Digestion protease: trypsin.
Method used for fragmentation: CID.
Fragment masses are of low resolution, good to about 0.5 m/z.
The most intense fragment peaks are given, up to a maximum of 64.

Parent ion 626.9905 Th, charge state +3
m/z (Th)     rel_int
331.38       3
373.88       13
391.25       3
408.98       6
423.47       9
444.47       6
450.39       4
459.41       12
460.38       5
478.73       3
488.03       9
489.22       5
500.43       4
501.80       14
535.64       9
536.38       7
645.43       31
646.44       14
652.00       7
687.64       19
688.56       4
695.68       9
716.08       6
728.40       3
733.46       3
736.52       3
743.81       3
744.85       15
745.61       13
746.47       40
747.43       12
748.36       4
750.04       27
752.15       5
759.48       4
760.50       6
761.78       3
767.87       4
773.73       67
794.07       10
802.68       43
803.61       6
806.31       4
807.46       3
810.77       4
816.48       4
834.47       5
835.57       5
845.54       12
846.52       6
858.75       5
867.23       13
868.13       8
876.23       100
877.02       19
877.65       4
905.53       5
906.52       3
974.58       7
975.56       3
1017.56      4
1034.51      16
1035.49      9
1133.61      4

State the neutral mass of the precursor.
A neutral mass of 1877.950 Da follows from (m/z − 1.00728) × 3.

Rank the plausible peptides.
KFDDINTAEVTGEGVRK [0.99]

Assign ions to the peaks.
459.41 y4, 645.43 y6, 746.47 y7, 373.88 y7(2+), 845.54 y8, 423.47 y8(2+), 974.58 y9, 488.03 y9(2+), 687.64 y13(2+), 744.85 y14(2+), 802.68 y15(2+), 535.64 y15(3+), 876.23 y16(2+), 391.25 b3, 733.46 b6, 834.47 b7, 905.53 b8, 1034.51 b9, 1133.61 b10, 816.48 b7-H2O, 867.23 b16(2+) or y16-H2O(2+), 747.43 y7 M+1, 846.52 y8 M+1, 906.52 b8 M+1, 975.56 y9 M+1, 1035.49 b9 M+1

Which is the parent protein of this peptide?
Putative inactivated Zn-dependent peptidase, PMBA ortholog (pmbA, Q6MPA0, Bdellovibrio bacteriovorus), residues 197 to 213.

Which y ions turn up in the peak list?
y4, y6, y7, y8, y9, y13, y14, y15 and y16.